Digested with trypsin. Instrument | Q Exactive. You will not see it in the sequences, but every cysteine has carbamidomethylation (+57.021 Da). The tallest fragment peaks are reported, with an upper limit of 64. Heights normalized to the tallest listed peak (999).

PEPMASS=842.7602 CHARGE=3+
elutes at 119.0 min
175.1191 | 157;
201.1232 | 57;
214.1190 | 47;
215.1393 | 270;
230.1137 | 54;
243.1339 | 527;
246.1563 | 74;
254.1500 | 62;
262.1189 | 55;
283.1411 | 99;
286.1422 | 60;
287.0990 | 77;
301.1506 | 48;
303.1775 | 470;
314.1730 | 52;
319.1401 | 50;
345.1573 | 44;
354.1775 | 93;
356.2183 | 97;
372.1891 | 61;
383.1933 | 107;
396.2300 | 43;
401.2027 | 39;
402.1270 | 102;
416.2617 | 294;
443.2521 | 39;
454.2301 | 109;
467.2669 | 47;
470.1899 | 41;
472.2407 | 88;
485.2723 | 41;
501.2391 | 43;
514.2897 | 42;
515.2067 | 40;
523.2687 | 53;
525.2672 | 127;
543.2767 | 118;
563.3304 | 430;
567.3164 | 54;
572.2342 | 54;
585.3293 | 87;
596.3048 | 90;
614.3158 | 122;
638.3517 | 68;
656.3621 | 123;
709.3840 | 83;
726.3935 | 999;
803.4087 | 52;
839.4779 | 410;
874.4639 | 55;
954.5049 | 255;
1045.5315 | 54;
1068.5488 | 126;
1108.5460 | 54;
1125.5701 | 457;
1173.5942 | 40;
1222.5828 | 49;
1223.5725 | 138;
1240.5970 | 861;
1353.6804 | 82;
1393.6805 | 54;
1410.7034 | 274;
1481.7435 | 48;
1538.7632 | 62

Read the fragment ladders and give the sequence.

The precursor is at m/z 842.7602, its charge is 3+, and its neutral mass is 2525.259 Da.

Reading from the C-terminal end, the y series starts at water plus a proton (19.018):
y1 175.1191: +156.1013 = R
y2 246.1563: +71.0372 = A
y3 303.1775: +57.0212 = G
y4 416.2617: +113.0842 = L/I
y5 563.3304: +147.0687 = F
y6 726.3935: +163.0631 = Y
y7 839.4779: +113.0844 = L/I
y8 954.5049: +115.0270 = D
y9 1068.5488: +114.0439 = N
y10 1125.5701: +57.0213 = G
y11 1240.5970: +115.0269 = D
y12 1353.6804: +113.0834 = L/I
y13 1410.7034: +57.0230 = G
y14 1481.7435: +71.0401 = A
y15 1538.7632: +57.0197 = G
From the final y ion to the whole peptide (MH+): 987.50 = a gap of unknown composition

b ladder, starting at 1.007 for a proton, read from the N-terminus:
b2 243.1339: +242.1266 = maybe E + L/I, or K + N; order not shown
b3 356.2183: +113.0844 = L/I
b4 443.2521: +87.0338 = S
b5 514.2897: +71.0376 = A
b6 585.3293: +71.0396 = A
b7 656.3621: +71.0328 = A
b9 874.4639: +218.1018 = maybe A + F; order not shown
b11 1045.5315: +171.0676 = maybe G + N; order not shown
b 1173.5942: +128.0627 = maybe Q, or A + G; order not shown

Joining the ladders at b 874.4639 and y 1538.7632: 114.05 = N

So far the sequence reads [gap 242.1266]LSAAA[gap 218.1018]NGAGLDGNDLYFLGAR, with masses in place of the unread parts. L is written for L/I.

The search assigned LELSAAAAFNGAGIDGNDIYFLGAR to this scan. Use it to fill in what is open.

LE accounts for the 242.1266 gap (calc. 242.127).
AF accounts for the 218.1018 gap (calc. 218.106).
The peptide's calculated mass is 2525.255 Da.

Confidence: almost certain
Peak assignments: 175.1191: y1 | 201.1232: int. LS | 214.1190: int. AAA | 215.1393: a2 | 230.1137: int. SAA | 243.1339: b2 | 246.1563: y2 | 262.1189: int. FN | 286.1422: int. GID | 287.0990: int. DGN | 301.1506: int. SAAA | 303.1775: y3 | 319.1401: int. FNG | 356.2183: b3 | 401.2027: int. ELSA | 402.1270: int. DGND | 416.2617: y4 | 443.2521: b4 | 514.2897: b5 | 563.3304: y5 | 567.3164: b6-H2O | 585.3293: b6 | 638.3517: b7-H2O | 656.3621: b7 | 709.3840: b8-H2O | 726.3935: y6 | 839.4779: y7 | 874.4639: b9 | 954.5049: y8 | 1045.5315: b11 | 1068.5488: y9 | 1108.5460: y10-NH3 | 1125.5701: y10 | 1173.5942: b13 | 1222.5828: y11-H2O | 1223.5725: y11-NH3 | 1240.5970: y11 | 1353.6804: y12 | 1393.6805: y13-NH3 | 1410.7034: y13 | 1481.7435: y14 | 1538.7632: y15